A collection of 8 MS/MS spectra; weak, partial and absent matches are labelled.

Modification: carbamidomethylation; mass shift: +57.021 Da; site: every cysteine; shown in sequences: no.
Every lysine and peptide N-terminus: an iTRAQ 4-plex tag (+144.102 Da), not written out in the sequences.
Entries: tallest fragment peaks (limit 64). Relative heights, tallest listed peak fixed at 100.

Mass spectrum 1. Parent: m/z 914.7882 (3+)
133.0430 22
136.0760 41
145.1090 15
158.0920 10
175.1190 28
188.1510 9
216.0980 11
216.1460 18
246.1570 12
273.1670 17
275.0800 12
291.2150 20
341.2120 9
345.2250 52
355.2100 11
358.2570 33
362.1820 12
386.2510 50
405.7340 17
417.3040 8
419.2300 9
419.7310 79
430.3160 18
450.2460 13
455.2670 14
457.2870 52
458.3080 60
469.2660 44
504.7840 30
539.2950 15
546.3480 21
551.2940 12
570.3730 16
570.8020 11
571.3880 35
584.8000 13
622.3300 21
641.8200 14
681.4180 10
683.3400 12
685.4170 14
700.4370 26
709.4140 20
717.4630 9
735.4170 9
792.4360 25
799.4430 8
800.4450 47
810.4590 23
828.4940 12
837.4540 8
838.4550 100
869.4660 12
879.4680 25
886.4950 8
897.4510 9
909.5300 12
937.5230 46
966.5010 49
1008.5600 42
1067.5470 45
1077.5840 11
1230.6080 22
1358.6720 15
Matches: unknown

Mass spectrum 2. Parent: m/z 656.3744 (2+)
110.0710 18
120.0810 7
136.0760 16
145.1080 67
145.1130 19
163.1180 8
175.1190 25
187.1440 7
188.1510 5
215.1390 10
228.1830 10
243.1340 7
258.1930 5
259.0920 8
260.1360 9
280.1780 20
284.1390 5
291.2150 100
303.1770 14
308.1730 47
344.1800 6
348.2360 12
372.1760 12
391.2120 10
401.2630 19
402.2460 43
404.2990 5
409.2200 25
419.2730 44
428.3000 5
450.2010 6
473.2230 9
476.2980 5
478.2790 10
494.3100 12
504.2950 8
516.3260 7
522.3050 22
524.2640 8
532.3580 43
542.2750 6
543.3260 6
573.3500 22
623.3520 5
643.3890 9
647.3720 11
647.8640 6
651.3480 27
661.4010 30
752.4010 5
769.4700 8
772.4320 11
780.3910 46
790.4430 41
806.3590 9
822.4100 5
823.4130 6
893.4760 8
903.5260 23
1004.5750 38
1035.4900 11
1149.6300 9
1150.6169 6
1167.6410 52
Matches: no confident match

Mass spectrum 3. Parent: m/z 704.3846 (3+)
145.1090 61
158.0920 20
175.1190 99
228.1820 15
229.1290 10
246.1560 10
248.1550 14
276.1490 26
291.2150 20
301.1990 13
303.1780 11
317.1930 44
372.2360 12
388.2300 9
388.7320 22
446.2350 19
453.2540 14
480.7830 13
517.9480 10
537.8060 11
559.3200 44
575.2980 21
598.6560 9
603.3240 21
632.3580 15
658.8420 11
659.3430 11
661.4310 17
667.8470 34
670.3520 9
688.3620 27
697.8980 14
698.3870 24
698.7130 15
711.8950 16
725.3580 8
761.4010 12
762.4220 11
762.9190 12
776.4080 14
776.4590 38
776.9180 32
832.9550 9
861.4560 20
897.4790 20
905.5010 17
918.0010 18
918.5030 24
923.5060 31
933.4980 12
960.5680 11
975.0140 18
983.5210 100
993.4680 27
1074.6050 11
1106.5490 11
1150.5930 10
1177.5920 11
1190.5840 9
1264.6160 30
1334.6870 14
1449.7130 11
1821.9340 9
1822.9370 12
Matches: none found

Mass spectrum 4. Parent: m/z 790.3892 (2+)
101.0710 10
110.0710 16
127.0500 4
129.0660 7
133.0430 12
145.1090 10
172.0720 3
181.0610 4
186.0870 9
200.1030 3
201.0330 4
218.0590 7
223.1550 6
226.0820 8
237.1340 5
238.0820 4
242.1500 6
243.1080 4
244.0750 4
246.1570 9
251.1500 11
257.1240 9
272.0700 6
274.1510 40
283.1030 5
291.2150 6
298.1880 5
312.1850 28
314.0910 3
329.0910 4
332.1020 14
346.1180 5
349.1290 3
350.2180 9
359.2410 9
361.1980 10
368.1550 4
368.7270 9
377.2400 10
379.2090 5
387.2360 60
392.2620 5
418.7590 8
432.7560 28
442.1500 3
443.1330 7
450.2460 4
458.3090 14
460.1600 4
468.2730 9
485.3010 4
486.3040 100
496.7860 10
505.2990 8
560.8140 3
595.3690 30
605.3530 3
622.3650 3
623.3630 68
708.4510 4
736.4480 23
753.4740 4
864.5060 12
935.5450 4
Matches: no peptide assigned

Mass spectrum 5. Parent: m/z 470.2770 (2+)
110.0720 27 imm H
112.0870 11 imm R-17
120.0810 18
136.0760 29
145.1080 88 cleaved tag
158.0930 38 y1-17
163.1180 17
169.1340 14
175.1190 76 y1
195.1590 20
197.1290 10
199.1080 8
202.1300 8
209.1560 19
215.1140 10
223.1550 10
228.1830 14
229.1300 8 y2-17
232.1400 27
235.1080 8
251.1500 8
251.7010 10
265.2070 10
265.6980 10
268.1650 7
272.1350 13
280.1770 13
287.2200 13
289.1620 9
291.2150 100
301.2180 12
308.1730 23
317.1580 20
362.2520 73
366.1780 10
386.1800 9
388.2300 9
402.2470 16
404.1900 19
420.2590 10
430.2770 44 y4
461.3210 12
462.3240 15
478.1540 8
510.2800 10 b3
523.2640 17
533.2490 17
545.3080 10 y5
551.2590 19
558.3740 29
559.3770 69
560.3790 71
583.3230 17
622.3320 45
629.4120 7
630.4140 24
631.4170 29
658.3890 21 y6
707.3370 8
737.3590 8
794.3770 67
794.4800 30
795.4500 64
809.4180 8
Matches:
* HLDLAAR: leaning, 70%

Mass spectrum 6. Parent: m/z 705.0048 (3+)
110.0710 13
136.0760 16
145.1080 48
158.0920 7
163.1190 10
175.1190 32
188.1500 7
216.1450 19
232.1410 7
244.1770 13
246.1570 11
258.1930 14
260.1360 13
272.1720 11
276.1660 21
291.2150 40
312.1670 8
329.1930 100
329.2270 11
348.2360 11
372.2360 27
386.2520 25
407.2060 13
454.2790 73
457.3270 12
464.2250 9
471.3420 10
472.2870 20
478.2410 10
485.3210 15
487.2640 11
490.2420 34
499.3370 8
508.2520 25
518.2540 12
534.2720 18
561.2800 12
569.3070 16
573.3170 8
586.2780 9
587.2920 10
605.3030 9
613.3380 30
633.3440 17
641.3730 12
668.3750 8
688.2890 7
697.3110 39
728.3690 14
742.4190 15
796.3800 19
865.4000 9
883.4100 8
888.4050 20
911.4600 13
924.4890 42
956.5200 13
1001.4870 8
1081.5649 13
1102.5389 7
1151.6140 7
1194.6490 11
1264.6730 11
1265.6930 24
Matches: unidentified

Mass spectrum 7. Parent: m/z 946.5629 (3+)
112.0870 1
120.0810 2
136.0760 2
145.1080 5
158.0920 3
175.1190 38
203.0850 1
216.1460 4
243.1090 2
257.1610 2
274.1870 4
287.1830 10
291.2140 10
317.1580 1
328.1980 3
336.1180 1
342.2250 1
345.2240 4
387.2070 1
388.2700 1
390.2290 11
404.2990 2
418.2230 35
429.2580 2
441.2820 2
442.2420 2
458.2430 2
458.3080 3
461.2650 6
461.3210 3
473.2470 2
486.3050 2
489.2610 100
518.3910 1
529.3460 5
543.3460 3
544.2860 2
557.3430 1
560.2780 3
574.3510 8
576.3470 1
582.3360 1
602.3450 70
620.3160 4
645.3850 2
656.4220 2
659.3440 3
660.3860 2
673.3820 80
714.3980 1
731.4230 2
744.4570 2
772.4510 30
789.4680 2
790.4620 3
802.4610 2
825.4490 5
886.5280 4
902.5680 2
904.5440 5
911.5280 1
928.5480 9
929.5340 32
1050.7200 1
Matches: none found

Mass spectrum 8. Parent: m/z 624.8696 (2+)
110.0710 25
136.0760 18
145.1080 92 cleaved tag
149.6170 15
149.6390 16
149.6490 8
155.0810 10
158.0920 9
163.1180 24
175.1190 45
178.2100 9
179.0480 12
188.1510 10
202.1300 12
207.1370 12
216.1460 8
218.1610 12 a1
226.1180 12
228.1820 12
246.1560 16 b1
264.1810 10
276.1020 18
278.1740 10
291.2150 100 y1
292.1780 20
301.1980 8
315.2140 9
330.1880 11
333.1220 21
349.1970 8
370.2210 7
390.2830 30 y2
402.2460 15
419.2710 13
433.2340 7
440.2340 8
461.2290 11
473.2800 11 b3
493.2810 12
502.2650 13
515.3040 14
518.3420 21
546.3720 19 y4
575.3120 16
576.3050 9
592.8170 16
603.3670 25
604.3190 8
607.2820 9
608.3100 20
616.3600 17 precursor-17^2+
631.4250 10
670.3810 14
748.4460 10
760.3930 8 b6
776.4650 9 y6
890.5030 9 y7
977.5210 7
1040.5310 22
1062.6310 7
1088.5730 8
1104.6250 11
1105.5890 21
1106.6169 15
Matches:
* TLNTEGVVK: fairly confident, 85%
Modified residues: only the fixed ones; Backbone bonds with an ion: 7 of 8; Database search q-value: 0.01; Species: Mus musculus

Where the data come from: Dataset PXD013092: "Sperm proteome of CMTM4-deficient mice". The sample is from Mus musculus. Experimental condition: material: sperm; itraq mix: Cmtm4 knockout and wild type. Proteins were subjected to digestion with trypsin. Data were collected on Q Exactive.